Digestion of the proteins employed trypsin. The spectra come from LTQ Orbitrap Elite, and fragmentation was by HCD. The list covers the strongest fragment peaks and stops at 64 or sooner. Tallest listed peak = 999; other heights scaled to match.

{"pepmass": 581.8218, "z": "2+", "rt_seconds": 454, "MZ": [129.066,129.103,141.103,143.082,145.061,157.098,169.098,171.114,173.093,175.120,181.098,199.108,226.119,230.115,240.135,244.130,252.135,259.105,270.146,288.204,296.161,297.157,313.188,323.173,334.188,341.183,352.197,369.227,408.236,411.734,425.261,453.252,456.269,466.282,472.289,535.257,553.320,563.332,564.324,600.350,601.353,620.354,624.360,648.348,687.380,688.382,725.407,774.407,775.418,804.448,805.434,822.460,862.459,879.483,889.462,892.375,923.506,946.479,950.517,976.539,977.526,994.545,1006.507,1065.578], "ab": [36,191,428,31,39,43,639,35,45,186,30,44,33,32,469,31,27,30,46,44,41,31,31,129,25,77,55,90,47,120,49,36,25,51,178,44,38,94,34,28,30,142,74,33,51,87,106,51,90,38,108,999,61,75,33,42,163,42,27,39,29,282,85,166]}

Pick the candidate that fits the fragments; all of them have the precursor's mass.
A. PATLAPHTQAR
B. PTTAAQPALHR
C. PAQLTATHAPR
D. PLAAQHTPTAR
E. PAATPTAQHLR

Answer: E

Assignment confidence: 99%
Assignments:
141.103 a2+
143.082 AA internal
169.098 b2+
171.114 TP-CO internal
173.093 AT internal
175.120 y1+
181.098 TP-H2O internal
199.108 TP internal
226.119 AAT-H2O internal
240.135 b3+
244.130 AAT internal
252.135 ATP-H2O internal
270.146 ATP internal
288.204 y2+
313.188 a4+
323.173 b4-H2O+
341.183 b4+
408.236 y3-NH3+
411.734 y7++
425.261 y3+
453.252 y8-H2O++
553.320 y4+
624.360 y5+
648.348 PTAQHL internal
725.407 y6+
804.448 y7-H2O+
805.434 y7-NH3+
822.460 y7+
923.506 y8+
976.539 y9-H2O+
977.526 y9-NH3+
994.545 y9+
1065.578 y10+